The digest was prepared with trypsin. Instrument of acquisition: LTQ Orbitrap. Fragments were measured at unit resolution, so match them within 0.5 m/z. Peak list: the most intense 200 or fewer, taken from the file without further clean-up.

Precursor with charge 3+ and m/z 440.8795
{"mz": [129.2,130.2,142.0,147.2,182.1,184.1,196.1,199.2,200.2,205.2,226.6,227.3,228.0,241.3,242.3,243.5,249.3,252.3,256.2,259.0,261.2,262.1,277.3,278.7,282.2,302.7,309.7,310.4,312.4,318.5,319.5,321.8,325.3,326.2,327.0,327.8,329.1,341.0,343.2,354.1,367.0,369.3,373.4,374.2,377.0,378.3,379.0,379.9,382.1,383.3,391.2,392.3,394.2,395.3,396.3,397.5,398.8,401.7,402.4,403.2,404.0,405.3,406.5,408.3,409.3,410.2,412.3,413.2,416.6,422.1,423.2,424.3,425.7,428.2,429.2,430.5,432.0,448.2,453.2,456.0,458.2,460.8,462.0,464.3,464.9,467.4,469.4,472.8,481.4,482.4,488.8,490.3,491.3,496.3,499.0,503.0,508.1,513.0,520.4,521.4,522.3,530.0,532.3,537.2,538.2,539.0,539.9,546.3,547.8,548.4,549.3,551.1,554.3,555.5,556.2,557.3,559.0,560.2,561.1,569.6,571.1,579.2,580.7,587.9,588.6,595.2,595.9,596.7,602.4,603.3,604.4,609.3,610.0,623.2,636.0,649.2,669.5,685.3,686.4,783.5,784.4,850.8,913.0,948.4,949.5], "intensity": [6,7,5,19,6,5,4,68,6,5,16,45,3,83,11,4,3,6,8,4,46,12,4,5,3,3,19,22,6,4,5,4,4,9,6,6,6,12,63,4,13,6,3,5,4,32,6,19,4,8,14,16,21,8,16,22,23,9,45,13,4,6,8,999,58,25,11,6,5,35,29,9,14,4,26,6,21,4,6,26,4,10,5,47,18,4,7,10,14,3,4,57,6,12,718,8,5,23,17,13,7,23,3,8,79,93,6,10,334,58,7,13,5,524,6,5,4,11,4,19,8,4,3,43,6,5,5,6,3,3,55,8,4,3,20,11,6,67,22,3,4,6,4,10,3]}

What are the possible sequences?
LLS(ph)NKFEFDK
Conf.: high, 99%

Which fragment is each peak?
408.3 (p-H3PO4+++); 499.0 (y8-H3PO4++); 555.5 (y9-H3PO4++); 547.8 (y8++); 539.0 (b9-H3PO4++ or y8-H2O++); 199.2 (a2+); 685.3 (y5+); 490.3 (b4-H2O+); 604.4 (y9++); 464.3 (y7++); 227.3 (b2+); 587.9 (b9++); 686.4 (y5+ isotope); 394.2 (b3+); 395.3 (b3+ isotope); 491.3 (b4-H2O+ isotope)

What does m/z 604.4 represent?
Ion y9++ is the peak at m/z 604.4: the last 9 residues (LSNKFEFDK), charge 2+.

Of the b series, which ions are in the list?
b2, b3 and b9.

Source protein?
EF-hand domain-containing protein (AXX17_At4g44130, A0A178V2T0), residues 248 to 257; number of other genes with the same peptide: 1.

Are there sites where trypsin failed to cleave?
Missed sites: 1, after K5.